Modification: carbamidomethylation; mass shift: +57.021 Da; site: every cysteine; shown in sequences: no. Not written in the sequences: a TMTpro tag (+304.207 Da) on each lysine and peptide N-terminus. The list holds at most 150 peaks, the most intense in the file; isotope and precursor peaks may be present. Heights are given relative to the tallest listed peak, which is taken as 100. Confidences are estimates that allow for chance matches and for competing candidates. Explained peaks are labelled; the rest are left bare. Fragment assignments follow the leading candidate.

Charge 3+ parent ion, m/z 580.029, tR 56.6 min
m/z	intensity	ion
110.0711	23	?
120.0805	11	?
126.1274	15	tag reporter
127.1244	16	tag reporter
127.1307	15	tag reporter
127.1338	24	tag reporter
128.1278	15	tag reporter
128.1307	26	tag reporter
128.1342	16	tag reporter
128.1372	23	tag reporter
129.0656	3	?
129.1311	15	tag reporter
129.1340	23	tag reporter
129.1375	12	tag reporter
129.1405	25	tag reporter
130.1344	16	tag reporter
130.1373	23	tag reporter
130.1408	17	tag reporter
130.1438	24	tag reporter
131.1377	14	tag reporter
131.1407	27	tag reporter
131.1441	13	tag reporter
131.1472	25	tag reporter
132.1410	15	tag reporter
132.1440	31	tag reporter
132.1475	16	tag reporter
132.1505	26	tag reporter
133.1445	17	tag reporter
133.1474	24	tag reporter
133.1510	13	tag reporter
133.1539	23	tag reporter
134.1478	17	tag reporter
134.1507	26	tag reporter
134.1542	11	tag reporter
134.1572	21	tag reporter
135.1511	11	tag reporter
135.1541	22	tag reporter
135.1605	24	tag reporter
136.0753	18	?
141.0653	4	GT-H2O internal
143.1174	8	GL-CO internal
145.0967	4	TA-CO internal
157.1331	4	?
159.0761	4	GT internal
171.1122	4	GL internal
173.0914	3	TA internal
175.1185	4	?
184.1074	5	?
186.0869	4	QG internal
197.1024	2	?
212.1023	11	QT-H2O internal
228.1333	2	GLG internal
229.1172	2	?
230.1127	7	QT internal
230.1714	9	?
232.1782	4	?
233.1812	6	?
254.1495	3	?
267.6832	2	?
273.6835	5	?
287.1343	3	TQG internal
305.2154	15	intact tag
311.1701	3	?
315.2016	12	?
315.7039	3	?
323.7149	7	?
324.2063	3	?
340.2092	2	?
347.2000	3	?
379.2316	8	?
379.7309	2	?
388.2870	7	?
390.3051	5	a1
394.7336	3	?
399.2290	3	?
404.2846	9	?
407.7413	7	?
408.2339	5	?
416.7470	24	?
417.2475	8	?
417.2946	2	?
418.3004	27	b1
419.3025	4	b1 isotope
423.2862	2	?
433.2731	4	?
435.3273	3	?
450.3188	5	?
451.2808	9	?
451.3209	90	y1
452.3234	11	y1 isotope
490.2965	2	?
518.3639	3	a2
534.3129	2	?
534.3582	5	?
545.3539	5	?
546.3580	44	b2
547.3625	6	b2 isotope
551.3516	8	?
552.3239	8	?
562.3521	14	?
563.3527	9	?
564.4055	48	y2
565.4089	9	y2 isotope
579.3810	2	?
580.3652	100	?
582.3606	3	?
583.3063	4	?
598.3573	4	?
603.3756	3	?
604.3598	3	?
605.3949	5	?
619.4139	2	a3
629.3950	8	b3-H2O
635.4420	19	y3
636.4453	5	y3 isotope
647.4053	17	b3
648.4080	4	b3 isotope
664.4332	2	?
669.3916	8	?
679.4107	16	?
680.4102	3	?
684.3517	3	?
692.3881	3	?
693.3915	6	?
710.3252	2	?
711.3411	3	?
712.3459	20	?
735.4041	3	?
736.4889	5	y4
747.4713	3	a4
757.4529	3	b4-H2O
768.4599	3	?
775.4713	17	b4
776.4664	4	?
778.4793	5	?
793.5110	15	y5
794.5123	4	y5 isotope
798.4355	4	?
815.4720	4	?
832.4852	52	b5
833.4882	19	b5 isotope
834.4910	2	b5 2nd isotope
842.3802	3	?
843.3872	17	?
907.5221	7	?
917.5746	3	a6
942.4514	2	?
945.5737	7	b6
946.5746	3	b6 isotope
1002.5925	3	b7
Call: LQTQGLGTALK (99%)
PTMs: only the fixed ones; Calculated monoisotopic mass: 1737.0646 Da; Backbone bonds with an ion: 10 of 10; Measured neutral mass: 1737.065 Da; Order not shown by the fragments: none

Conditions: Organism(s): Homo sapiens. Sample details: material: cells. The protease here was trypsin. Fragmentation | HCD.